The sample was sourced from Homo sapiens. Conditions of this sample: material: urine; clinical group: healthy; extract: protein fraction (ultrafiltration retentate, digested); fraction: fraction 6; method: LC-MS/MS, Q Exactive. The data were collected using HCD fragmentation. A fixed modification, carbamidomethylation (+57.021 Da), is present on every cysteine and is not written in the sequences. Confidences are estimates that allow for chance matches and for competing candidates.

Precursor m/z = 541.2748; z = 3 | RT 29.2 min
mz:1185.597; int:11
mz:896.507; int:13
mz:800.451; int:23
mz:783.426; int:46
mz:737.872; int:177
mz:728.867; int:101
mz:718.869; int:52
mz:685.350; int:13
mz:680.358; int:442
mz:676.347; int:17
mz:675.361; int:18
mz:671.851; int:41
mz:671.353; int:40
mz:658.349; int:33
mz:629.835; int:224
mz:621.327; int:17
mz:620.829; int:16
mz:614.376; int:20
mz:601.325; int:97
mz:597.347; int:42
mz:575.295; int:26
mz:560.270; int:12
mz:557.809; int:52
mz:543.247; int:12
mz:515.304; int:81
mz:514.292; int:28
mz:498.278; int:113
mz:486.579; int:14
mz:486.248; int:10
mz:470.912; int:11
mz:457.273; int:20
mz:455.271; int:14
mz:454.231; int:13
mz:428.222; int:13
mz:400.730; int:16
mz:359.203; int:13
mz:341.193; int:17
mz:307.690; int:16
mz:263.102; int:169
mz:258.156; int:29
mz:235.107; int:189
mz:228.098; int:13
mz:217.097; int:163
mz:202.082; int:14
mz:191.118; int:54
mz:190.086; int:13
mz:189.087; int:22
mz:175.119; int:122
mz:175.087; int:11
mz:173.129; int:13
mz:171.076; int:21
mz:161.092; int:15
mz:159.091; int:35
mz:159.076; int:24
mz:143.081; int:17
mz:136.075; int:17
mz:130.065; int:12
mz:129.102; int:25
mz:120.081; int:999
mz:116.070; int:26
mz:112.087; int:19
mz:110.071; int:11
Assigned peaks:
175.12 → y1
515.30 → y4
258.16 → y4^2+
614.38 → y5
307.69 → y5^2+
800.45 → y6
400.73 → y6^2+
457.27 → y7^2+
514.29 → y8^2+
557.81 → y9^2+
601.33 → y10^2+
629.84 → y11^2+
680.36 → y12^2+
737.87 → y13^2+
263.10 → b2
498.28 → y4-NH3
597.35 → y5-NH3
783.43 → y6-NH3
896.51 → y7-NH3
620.83 → y11-H2O^2+
621.33 → y11-NH3^2+
671.35 → y12-H2O^2+
671.85 → y12-NH3^2+
728.87 → y13-H2O^2+
235.11 → a2
159.08 → internal TG
202.08 → internal SN
341.19 → internal PSR
112.09 → immonium R-NH3
120.08 → immonium F
159.09 → immonium W
Sequences that fit:
* FDTGSSNLWVPSRR	secure
Theoretical neutral mass: 1620.8009 Da
Error: +1.1 ppm
Intensity explained: 82%
Bonds covered: 11 of 13
Protein match: Napsin-A (NAPSA, O96009)
Residues: 95-108